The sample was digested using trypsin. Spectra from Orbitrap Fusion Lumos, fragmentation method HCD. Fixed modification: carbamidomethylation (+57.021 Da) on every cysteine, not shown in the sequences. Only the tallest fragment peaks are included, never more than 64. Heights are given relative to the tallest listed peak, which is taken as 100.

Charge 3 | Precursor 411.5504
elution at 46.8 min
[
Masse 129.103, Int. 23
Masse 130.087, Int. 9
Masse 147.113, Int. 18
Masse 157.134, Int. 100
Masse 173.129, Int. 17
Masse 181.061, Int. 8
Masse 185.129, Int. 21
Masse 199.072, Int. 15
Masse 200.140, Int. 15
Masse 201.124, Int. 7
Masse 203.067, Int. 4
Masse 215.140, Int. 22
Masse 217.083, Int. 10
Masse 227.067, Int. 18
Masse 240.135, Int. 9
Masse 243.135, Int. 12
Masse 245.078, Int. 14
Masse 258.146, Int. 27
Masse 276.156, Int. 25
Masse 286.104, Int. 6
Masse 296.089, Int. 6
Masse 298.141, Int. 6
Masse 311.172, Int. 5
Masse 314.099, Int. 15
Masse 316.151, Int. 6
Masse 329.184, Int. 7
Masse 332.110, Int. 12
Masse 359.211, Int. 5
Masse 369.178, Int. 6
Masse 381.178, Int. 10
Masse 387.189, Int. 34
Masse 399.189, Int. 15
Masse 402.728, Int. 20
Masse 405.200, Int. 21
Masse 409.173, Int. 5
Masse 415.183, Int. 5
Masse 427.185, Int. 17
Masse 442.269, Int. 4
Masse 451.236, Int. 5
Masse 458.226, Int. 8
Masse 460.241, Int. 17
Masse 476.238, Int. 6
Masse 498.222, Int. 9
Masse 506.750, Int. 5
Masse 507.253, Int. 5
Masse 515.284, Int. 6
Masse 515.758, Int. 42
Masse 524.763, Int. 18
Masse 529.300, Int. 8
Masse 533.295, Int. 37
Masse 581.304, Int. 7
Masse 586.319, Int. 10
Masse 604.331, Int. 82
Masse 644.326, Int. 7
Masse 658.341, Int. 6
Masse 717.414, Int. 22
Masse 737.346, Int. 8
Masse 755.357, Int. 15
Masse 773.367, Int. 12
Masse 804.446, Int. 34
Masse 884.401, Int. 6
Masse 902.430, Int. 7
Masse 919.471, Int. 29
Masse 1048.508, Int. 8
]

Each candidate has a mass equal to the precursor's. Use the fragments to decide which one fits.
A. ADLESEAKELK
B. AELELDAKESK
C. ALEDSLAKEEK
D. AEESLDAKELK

ALEDSLAKEEK, choice C. The matched b and y ions number 6 for A, 4 for B, 15 for C and 2 for D.

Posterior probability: 99%
Fragment matches: y1-H2O (129.103), y1-NH3 (130.087), y1 (147.113), a2 (157.134), internal SL-CO (173.129), b2 (185.129), internal AK (200.140), internal SL (201.124), internal DS (203.067), internal LE-CO (215.140), internal ED-CO (217.083), internal ED-H2O (227.067), internal LE (243.135), internal ED (245.078), y2-H2O (258.146), y2 (276.156), internal DSL-H2O (298.141), internal AKE-H2O (311.172), internal EDS-H2O (314.099), internal DSL (316.151), internal AKE (329.184), internal EDS (332.110), y6++ (359.211), y3-H2O (387.189), y7++ (402.728), y3 (405.200), internal LAKE (442.269), y8-H2O++ (451.236), internal AKEE (458.226), y8++ (460.241), b5-H2O (498.222), y4-H2O (515.284), y9-H2O++ (515.758), y9++ (524.763), y4 (533.295), y10++ (581.304), y5-H2O (586.319), y5 (604.331), y6 (717.414), y7 (804.446), y8 (919.471), y9 (1048.508)